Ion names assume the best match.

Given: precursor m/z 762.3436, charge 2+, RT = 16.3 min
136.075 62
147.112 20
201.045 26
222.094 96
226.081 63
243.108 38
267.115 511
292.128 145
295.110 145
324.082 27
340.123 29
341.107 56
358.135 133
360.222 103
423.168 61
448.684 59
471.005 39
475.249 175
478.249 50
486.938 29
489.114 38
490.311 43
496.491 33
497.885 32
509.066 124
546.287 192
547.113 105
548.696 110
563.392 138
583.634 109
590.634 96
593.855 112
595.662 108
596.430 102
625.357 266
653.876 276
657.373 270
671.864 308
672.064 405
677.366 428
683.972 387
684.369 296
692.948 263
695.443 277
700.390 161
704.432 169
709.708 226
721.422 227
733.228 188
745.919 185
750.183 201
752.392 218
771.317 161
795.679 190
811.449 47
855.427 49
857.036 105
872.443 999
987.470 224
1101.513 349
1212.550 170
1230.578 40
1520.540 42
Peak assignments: 147.112 -> y1 +K, 360.222 -> y3 +NV, 475.249 -> y4 +D, 546.287 -> y5 +A, 872.443 -> y8 +PTQ, 987.470 -> y9 +D, 1101.513 -> y10 +N, 295.110 -> b2 +MY, 423.168 -> b3 +Q, 1212.550 -> y11-NH3, 267.115 -> a2, 358.135 -> int. QND, 136.075 -> imm(Y)
Peptide: MYQNDPTQADNVK - confident
Modifications: none
Backbone bonds with an ion: 8 of 12
From protein: Dynein heavy chain (SS50377_14661, V6LX80)
Position in protein: 3985-3997

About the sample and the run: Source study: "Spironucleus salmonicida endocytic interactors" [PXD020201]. Organism(s): Spironucleus salmonicida. Sample details: extract: native anti-HA co-immunoprecipitation eluate. Cleavage enzyme: trypsin. Acquisition was done on Orbitrap Fusion Lumos.